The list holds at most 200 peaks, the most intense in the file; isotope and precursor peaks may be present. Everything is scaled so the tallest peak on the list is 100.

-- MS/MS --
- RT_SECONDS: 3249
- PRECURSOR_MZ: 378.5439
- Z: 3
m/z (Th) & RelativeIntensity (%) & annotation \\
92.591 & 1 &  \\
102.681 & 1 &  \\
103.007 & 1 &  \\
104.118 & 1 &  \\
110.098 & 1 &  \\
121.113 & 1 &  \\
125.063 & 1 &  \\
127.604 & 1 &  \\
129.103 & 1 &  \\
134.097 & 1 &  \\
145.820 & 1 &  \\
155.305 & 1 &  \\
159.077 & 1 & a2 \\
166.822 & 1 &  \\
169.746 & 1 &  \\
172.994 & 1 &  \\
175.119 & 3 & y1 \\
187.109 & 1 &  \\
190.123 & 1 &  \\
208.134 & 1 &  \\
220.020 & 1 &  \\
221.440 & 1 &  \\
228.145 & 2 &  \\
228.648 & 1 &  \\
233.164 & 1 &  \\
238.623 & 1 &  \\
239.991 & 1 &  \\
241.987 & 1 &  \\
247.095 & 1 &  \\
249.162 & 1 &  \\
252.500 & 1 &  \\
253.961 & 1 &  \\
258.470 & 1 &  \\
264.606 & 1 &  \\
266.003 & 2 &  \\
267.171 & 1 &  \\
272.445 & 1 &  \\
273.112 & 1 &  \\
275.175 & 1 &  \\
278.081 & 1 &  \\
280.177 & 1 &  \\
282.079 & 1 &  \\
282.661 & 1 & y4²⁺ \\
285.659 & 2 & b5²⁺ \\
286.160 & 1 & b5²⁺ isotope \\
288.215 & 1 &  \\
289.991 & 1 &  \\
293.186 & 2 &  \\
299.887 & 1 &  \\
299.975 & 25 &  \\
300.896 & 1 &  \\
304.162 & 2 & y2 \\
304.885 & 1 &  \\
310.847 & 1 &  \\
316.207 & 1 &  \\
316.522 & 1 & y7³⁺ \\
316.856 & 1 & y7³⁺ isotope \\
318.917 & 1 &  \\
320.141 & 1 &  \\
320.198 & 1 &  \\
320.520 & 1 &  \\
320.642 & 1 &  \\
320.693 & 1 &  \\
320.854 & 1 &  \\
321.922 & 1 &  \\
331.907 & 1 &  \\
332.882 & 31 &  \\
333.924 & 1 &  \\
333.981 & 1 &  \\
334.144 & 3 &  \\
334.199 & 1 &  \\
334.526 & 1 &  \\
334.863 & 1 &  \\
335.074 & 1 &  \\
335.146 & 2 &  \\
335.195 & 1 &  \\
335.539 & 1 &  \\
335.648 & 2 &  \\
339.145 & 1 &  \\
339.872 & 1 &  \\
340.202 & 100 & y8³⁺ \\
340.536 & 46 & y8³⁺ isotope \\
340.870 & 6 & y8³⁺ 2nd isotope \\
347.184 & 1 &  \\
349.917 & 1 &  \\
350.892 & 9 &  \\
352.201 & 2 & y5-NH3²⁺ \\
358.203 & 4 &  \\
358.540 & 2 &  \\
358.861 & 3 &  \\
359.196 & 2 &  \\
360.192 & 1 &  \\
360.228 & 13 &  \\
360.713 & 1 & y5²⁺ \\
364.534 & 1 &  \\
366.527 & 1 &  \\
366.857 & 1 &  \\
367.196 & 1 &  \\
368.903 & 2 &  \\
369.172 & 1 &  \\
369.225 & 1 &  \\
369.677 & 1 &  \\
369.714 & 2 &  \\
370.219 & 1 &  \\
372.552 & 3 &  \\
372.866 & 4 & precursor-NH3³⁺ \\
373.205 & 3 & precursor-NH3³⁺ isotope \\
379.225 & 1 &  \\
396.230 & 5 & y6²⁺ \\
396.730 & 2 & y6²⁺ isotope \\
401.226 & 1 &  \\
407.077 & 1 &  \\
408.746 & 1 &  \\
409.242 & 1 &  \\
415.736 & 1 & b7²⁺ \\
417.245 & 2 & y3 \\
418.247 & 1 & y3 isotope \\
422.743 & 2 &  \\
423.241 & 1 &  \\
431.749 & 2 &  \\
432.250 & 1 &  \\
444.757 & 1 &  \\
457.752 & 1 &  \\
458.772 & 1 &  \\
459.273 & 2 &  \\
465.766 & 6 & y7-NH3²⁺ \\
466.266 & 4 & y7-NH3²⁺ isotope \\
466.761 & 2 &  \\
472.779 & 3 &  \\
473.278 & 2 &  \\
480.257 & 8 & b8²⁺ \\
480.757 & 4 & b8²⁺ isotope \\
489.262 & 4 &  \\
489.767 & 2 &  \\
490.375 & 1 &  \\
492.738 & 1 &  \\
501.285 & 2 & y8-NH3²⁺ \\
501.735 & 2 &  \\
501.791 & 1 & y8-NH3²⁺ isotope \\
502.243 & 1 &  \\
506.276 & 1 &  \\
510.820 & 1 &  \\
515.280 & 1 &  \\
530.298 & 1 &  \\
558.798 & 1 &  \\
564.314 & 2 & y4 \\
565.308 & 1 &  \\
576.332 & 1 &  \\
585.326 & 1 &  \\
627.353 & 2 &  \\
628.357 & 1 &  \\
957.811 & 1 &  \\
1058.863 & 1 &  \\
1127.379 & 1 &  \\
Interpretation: DARARFLER - very likely
Precursor mass error: -0.2 ppm | Source protein: Probable ATP-dependent RNA helicase DHX40 (DHX40, Q8IX18) | Residues whose order the peaks leave open: none

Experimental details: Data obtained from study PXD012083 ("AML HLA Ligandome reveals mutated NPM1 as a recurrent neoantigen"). Origin (species): Homo sapiens. The sample: material: peripheral blood mononuclear cells; clinical group: acute myeloid leukemia; extract: HLA-bound peptides (immunoprecipitation). The analysis was done without digesting the sample with a protease. Fragmentation type: CID.